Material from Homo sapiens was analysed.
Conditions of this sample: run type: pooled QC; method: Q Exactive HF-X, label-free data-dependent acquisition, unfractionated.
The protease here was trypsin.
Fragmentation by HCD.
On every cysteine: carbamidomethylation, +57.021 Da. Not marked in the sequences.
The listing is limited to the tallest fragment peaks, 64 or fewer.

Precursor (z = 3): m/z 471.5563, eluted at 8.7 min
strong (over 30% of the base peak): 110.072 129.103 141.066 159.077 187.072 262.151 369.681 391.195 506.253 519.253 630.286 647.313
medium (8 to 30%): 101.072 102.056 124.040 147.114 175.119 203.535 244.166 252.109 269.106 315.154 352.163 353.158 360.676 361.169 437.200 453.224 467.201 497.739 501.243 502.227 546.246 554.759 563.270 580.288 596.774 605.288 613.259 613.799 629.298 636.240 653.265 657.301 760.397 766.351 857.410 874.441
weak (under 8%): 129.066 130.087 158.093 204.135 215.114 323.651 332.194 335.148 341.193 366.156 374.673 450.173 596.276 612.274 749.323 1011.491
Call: GETNHNIQQESR
Assignment confidence: 99%
Modified residues: none
Chemical formula: C55H89N21O23
Calculated monoisotopic mass: 1411.6440 Da
Organism: Homo sapiens
Observed mass: 1411.647 Da
Stretches of unproven order: G1-E2
Annotation:
m/z 101.072: imm Q
m/z 102.056: imm E
m/z 110.072: imm H
m/z 158.093: y1-NH3
m/z 159.077: a2
m/z 175.119: y1
m/z 187.072: b2
m/z 252.109: NH internal
m/z 262.151: y2
m/z 315.154: y5-H2O(2+)
m/z 335.148: TNH-H2O internal
m/z 353.158: TNH internal
m/z 366.156: NHN internal
m/z 374.673: b7-H2O(2+)
m/z 391.195: y3
m/z 467.201: TNHN internal
m/z 497.739: y8-NH3(2+)
m/z 501.243: y4-H2O
m/z 502.227: y4-NH3
m/z 506.253: y8(2+)
m/z 519.253: y4
m/z 554.759: y9-NH3(2+)
m/z 563.270: y9(2+)
m/z 605.288: y10-NH3(2+)
m/z 613.799: y10(2+)
m/z 629.298: y5-H2O
m/z 630.286: y5-NH3
m/z 636.240: b6-NH3
m/z 647.313: y5
m/z 653.265: b6
m/z 749.323: b7-NH3
m/z 760.397: y6
m/z 766.351: b7
m/z 857.410: y7-NH3
m/z 874.441: y7
m/z 1011.491: y8